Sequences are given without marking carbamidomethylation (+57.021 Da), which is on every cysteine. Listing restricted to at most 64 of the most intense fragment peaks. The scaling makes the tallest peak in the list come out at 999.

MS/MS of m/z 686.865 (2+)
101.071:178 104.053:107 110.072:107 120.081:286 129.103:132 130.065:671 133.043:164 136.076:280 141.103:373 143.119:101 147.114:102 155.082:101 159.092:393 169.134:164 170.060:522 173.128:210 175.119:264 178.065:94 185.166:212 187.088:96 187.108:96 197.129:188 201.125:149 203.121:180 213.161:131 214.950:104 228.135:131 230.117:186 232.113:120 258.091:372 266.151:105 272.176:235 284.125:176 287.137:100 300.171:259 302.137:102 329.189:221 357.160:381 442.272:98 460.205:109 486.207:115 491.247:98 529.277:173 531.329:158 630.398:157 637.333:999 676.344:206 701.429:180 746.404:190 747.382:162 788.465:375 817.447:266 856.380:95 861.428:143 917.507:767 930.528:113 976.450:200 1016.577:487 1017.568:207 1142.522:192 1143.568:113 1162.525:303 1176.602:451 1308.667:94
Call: VPCVESAVTALAR
ID confidence: very high, 99%
Not ruled out: none found
PTMs: only the fixed ones
Theoretical neutral mass: 1371.7180 Da
Explained intensity: 33%
Bonds covered: 9 of 12
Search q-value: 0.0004
Measured neutral mass: 1371.715 Da
Order not shown by the fragments: T9-A12
Peak assignments:
y1: 175.119
y5: 531.329
y6: 630.398
y7: 701.429
y8: 788.465
y9: 917.507
y10: 1016.577
y11: 1176.602
y12++: 637.333
b2: 197.129
b3: 357.160
a2: 169.134
imm(C(cam)): 133.043

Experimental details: Conditions of this sample: organism: Gallus gallus; fraction: high-pH fraction 7. The peptides come from proteins digested with trypsin. Setup: Q Exactive, HCD.